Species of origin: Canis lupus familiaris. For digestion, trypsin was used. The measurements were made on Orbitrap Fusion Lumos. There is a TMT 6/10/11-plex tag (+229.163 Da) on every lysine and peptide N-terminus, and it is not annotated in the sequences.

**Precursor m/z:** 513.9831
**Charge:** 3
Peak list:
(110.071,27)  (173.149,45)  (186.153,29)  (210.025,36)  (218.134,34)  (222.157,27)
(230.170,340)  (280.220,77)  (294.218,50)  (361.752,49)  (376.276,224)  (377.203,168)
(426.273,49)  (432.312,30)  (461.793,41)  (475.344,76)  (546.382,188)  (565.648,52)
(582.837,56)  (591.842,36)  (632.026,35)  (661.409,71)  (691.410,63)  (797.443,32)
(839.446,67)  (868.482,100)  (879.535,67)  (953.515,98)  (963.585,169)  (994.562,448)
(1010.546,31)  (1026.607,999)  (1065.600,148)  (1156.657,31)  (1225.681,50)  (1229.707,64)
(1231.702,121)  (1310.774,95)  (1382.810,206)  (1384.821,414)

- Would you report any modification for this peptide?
  No, nothing to report.

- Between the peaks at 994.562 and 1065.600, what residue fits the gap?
  Spacing 71.038 -> alanine (A), residue mass 71.037.

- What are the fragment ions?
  [(376.276, "y1"), (475.344, "y2"), (546.382, "y3"), (661.409, "y4"), (953.515, "y6"), (294.218, "b1++"), (879.535, "b3"), (994.562, "b4"), (1065.600, "b5"), (582.837, "b6++"), (230.170, "tag ion")]

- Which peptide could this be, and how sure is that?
  KYEDAVK (almost certain)

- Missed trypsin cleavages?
  Missed cleavages: 1; C-terminal to K1.

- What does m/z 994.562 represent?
  Identity of m/z 994.562: b4 - the first 4 residues (KYED), charge 1+.

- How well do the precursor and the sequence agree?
  Theoretical m/z = 513.9832, thus error = -0.1 ppm.

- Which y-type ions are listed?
  y1, y2, y3, y4 and y6.